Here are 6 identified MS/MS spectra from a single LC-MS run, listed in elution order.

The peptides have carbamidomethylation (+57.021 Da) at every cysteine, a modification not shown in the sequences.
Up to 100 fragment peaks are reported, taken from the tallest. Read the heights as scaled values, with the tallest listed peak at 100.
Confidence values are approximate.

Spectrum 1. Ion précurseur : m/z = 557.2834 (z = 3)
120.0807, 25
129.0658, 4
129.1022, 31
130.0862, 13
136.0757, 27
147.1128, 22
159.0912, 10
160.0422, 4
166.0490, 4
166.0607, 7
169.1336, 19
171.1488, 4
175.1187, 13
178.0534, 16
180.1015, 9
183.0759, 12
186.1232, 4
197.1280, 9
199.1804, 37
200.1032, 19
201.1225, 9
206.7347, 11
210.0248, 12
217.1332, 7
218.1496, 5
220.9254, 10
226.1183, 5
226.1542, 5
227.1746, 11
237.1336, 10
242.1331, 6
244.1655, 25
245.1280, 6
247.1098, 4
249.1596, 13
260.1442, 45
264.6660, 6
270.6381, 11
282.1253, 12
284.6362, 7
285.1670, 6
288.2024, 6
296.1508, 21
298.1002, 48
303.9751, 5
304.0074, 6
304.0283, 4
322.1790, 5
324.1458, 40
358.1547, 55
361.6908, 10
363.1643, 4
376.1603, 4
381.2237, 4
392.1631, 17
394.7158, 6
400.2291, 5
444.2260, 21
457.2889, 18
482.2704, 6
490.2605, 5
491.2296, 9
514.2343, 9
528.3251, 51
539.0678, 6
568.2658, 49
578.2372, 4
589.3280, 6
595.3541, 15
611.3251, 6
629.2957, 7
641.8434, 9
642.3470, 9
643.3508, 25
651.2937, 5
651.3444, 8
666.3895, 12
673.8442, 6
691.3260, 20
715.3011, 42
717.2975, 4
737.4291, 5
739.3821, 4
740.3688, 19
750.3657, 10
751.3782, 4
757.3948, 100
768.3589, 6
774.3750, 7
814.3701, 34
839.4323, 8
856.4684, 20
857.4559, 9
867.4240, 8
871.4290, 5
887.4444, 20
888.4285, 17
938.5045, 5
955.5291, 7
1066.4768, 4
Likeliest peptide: HWPFM[+15.9949]VVNDAGRPK
Probability correct: 99%
Calculated mass: 1668.8195 Da; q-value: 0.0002; Organism: Homo sapiens; Stretches of unproven order: H1-W2, P3-F4, G11-R12
Ions assigned: 120.0807: immonium F | 129.0658: int(AG) | 129.1022: y1-H2O | 130.0862: y1-NH3 | 147.1128: y1 | 159.0912: immonium W | 217.1332: int(PF-CO) | 226.1542: y2-H2O | 244.1655: y2 | 245.1280: int(PF) | 247.1098: int(M[+15.9949]V) | 264.6660: y5^2 | 284.6362: b4^2 | 285.1670: int(AGR) | 296.1508: a2 | 322.1790: y6^2 | 324.1458: b2 | 358.1547: b5^2 | 392.1631: int(PFM[+15.9949]) | 457.2889: y4 | 491.2296: int(PFM[+15.9949]V) | 528.3251: y5 | 568.2658: b4 | 641.8434: y12-CH4SO^2 | 642.3470: y12-CH4SO^2 M+1 | 643.3508: y6 | 673.8442: y12^2 | 715.3011: b5 | 739.3821: y7-H2O | 740.3688: y7-NH3 | 757.3948: y7 | 814.3701: b6 | 839.4323: y8-NH3 | 856.4684: y8 | 938.5045: y9-NH3 | 955.5291: y9

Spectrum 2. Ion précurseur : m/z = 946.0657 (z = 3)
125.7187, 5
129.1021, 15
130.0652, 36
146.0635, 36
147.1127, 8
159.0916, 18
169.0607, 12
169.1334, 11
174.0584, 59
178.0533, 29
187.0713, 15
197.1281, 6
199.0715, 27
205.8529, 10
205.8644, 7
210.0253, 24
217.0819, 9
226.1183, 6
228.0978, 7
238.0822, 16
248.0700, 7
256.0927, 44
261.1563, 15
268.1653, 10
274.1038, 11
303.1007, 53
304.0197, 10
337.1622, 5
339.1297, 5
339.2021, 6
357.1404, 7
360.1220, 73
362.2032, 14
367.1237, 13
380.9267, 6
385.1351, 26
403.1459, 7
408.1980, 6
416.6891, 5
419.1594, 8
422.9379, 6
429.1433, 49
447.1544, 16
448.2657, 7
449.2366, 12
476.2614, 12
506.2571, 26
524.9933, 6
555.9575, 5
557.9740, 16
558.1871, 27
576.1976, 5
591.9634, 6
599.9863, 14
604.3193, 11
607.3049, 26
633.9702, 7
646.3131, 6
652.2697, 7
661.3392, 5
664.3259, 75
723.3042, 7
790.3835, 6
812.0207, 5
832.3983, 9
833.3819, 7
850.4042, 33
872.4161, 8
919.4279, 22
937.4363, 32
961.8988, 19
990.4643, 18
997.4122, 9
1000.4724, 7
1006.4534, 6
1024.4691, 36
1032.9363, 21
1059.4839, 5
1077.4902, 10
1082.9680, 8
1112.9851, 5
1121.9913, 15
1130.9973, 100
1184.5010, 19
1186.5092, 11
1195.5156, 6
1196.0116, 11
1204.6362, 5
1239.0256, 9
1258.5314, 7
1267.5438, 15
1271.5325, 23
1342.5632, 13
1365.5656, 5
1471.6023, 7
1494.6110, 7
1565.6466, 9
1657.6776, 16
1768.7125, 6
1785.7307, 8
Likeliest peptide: [+42.0106]-MEGSEPVAAHQGEEASCSSWGTGSTNK
Probability correct: 99%
Calculated mass: 2835.1712 Da; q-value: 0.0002; Organism: Homo sapiens; Stretches of unproven order: P6-V7, G12-E13
Ions assigned: 129.1021: y1-H2O | 146.0635: a1 | 147.1127: y1 | 159.0916: immonium W | 169.0607: int(EG-H2O) | 169.1334: int(PV-CO) | 174.0584: b1 | 187.0713: int(EG) | 197.1281: int(PV) | 199.0715: int(SE-H2O) | 217.0819: int(SE) | 248.0700: int(SC) | 256.0927: int(EGS-H2O) | 261.1563: y2 | 268.1653: int(PVA) | 274.1038: int(EGS) | 303.1007: b2 | 337.1622: int(AHQ) | 339.2021: int(PVAA) | 360.1220: b3 | 362.2032: y3 | 403.1459: int(EGSE) | 408.1980: int(AAHQ) | 419.1594: a4 | 429.1433: b4-H2O | 447.1544: b4 | 449.2366: y4 | 476.2614: int(PVAAH) | 506.2571: y5 | 558.1871: b5-H2O | 576.1976: b5 | 604.3193: int(PVAAHQ) | 607.3049: y6 | 646.3131: y7-H2O | 664.3259: y7 | 832.3983: y8-H2O | 833.3819: y8-NH3 | 850.4042: y8 | 919.4279: y9-H2O | 937.4363: y9 | 961.8988: y18^2 | 997.4122: y19^2 | 1006.4534: y10-H2O | 1024.4691: y10 | 1032.9363: y20^2 | 1121.9913: y22-H2O^2 | 1130.9973: y22^2 | 1184.5010: y11 | 1186.5092: y23-H2O^2 | 1195.5156: y23^2 | 1196.0116: y23^2 M+1 | 1239.0256: y24^2 | 1258.5314: y25-H2O^2 | 1267.5438: y25^2 | 1271.5325: y12 | 1342.5632: y13 | 1365.5656: b13 | 1471.6023: y14 | 1494.6110: b14 | 1565.6466: b15 | 1657.6776: y16 | 1768.7125: y17-NH3 | 1785.7307: y17

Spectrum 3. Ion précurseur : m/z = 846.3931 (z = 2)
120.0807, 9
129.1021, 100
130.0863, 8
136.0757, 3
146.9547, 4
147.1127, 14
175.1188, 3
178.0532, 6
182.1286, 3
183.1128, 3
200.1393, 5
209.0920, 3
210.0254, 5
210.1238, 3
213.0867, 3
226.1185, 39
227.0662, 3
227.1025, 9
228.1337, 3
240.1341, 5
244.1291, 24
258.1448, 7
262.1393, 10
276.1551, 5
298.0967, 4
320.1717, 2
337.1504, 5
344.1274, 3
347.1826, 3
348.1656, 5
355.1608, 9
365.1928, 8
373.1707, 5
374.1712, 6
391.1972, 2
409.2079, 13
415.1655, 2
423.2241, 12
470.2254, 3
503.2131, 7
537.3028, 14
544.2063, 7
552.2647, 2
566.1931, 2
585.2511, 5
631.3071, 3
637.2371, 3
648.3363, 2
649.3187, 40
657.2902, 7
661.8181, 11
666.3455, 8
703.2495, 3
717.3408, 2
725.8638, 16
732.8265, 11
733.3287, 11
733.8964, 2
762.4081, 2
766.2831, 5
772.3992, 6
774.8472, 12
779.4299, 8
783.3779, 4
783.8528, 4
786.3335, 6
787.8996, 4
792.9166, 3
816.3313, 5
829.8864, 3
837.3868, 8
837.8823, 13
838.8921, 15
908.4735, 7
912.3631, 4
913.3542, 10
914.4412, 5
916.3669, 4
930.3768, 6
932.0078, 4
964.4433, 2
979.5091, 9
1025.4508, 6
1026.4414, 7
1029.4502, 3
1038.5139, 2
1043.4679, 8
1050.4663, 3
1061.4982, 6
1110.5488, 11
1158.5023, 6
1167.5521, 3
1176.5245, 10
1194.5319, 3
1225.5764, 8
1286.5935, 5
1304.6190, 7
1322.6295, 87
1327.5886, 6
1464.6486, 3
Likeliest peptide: QVHCEEFIPEFEK
Probability correct: 99%
Calculated mass: 1690.7661 Da; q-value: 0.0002; Organism: Homo sapiens; Stretches of unproven order: Q1-V2, E6-F7
Ions assigned: 120.0807: immonium F | 129.1021: y1-H2O | 130.0863: y1-NH3 | 147.1127: y1 | 200.1393: a2 | 210.1238: b2-H2O | 228.1337: b2 | 258.1448: y2-H2O | 276.1551: y2 | 347.1826: b3-H2O | 348.1656: b3-NH3 | 365.1928: b3 | 374.1712: int(PEF) | 423.2241: y3 | 503.2131: int(PEFE) | 552.2647: y4 | 566.1931: int(CEEF) | 631.3071: y5-H2O | 637.2371: b5-NH3 | 649.3187: y5 | 732.8265: y11^2 | 733.3287: y11^2 M+1 | 762.4081: y6 | 766.2831: b6-NH3 | 837.3868: p-H2O^2 | 837.8823: p-NH3^2 | 912.3631: b7-H2O | 913.3542: b7-NH3 | 930.3768: b7 | 1025.4508: b8-H2O | 1026.4414: b8-NH3 | 1038.5139: y8 | 1043.4679: b8 | 1167.5521: y9 | 1327.5886: y10 | 1464.6486: y11

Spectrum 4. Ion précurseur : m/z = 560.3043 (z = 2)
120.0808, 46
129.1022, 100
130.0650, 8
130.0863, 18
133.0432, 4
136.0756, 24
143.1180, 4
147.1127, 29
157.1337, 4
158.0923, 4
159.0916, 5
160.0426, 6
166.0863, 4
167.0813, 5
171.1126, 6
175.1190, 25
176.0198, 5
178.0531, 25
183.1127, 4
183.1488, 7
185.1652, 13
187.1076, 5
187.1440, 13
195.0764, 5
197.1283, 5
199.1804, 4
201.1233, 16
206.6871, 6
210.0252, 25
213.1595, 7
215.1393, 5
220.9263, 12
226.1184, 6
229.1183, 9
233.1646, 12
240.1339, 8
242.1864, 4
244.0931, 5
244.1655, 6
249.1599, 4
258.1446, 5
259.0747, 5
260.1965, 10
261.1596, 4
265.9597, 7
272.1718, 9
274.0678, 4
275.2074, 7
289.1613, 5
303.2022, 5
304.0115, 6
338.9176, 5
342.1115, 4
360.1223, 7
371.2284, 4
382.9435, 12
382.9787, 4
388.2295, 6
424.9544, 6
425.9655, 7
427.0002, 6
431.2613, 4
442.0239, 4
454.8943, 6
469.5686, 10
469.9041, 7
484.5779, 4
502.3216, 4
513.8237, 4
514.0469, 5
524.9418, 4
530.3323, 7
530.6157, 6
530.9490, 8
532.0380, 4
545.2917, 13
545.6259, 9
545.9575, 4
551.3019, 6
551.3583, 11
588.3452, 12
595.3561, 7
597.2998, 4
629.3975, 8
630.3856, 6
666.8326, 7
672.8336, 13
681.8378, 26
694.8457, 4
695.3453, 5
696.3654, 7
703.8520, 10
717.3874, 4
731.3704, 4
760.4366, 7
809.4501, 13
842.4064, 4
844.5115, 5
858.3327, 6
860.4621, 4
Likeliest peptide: QM[+15.9949]TLQLELK
Probability correct: 90%
Calculated mass: 1118.6005 Da; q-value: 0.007; Organism: Homo sapiens; Stretches of unproven order: Q1-M2, T3-L4
Ions assigned: 129.1022: y1-H2O | 130.0863: y1-NH3 | 147.1127: y1 | 242.1864: y2-H2O | 259.0747: b2-NH3 | 260.1965: y2 | 360.1223: b3-NH3 | 371.2284: y3-H2O | 502.3216: y4 | 551.3019: p-H2O^2 | 630.3856: y5 | 731.3704: b6 | 842.4064: b7-H2O | 844.5115: y7

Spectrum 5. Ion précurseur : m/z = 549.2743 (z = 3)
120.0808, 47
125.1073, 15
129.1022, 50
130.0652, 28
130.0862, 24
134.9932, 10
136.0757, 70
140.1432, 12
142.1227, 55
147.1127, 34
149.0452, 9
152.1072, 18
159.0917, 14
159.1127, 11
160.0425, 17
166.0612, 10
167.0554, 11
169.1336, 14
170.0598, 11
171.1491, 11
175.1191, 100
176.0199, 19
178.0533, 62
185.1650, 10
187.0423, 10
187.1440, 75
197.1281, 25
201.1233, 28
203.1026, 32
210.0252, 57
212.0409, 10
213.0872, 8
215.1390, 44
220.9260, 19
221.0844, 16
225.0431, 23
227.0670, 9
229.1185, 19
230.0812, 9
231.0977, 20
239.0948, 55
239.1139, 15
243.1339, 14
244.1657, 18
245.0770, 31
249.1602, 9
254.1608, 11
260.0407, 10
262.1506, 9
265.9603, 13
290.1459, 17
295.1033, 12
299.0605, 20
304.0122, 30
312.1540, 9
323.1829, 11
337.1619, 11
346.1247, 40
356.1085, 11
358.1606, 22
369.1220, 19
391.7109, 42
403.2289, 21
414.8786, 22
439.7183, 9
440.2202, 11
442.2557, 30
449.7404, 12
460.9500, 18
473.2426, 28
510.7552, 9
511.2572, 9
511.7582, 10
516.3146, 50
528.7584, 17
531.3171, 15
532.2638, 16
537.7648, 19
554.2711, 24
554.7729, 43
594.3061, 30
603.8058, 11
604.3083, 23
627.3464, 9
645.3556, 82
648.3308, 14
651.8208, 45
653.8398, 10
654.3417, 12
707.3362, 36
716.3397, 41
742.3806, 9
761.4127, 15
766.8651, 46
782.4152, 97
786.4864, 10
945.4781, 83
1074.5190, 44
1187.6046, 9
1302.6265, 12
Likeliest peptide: LTEDLEYHELLDR
Probability correct: 99%
Calculated mass: 1644.7995 Da; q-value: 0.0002; Organism: Homo sapiens; Stretches of unproven order: none
Ions assigned: 136.0757: immonium Y | 175.1191: y1 | 187.1440: a2 | 197.1281: b2-H2O | 201.1233: int(DL-CO) | 203.1026: int(TE-CO) | 213.0872: int(TE-H2O) | 215.1390: b2 | 227.0670: int(ED-H2O) | 229.1185: int(DL) | 231.0977: int(TE) | 243.1339: int(LE) | 245.0770: int(ED) | 290.1459: y2 | 323.1829: y5^2 | 346.1247: int(TED) | 358.1606: int(EDL) | 391.7109: y6^2 | 403.2289: y3 | 473.2426: y7^2 | 516.3146: y4 | 528.7584: y8-H2O^2 | 537.7648: y8^2 | 594.3061: y9^2 | 627.3464: y5-H2O | 645.3556: y5 | 651.8208: y10^2 | 707.3362: y11-H2O^2 | 716.3397: y11^2 | 766.8651: y12^2 | 782.4152: y6 | 945.4781: y7 | 1074.5190: y8 | 1187.6046: y9 | 1302.6265: y10

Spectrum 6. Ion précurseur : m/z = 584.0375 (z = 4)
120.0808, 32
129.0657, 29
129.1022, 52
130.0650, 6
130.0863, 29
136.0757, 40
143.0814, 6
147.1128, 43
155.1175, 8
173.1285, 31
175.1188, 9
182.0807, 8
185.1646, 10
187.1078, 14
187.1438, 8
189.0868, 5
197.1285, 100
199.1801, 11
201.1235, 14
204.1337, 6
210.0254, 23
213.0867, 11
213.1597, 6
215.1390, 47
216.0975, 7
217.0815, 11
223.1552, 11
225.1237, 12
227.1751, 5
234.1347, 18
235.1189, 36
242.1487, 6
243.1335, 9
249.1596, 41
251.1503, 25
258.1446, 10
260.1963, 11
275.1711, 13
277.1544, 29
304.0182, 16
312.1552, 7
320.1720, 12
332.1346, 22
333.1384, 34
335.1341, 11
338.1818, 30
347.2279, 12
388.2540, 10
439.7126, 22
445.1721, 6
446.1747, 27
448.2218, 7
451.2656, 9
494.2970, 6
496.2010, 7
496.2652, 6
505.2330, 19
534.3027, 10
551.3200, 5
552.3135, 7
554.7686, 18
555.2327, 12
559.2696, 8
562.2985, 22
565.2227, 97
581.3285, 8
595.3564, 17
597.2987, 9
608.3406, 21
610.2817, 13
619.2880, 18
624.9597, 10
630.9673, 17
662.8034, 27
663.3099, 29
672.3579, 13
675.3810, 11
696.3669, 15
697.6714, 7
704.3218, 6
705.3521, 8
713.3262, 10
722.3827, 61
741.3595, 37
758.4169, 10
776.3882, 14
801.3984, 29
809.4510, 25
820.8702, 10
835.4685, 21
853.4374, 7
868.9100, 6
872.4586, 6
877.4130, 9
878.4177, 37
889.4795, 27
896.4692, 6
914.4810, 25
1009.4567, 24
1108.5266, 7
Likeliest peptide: EISIHLTNTSEVMHCSFSLK
Probability correct: 99%
Calculated mass: 2332.1192 Da; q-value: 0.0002; Organism: Homo sapiens; Stretches of unproven order: E1-I2, S3-I4, T7-N8
Ions assigned: 120.0808: immonium F | 129.1022: y1-H2O | 130.0863: y1-NH3 | 147.1128: y1 | 215.1390: a2 | 225.1237: b2-H2O | 243.1335: b2 | 260.1963: y2 | 312.1552: b3-H2O | 320.1720: int(SIH-H2O) | 338.1818: int(SIH) | 347.2279: y3 | 439.7126: y7^2 | 451.2656: int(ISIH) | 494.2970: y4 | 496.2652: b9-H2O^2 | 505.2330: y8^2 | 554.7686: y9^2 | 562.2985: b5-H2O | 581.3285: y5 | 610.2817: y10-H2O^2 | 619.2880: y10^2 | 630.9673: y16^3 | 662.8034: y11^2 | 663.3099: y11^2 M+1 | 675.3810: b6-H2O | 697.6714: y18^3 | 704.3218: y12-H2O^2 | 713.3262: y12^2 | 741.3595: y6 | 820.8702: y14^2 | 868.9100: y15-NH3^2 | 877.4130: y15^2 | 878.4177: y7 | 1009.4567: y8 | 1108.5266: y9

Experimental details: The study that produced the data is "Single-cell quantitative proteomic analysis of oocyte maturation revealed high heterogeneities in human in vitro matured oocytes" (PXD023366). Organism(s): Homo sapiens. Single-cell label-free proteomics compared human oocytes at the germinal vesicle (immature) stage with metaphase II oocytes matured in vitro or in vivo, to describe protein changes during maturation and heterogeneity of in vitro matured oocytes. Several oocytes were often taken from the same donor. The proteins had been digested by trypsin. The measurements used Q Exactive HF as the mass spectrometer and HCD for fragmentation.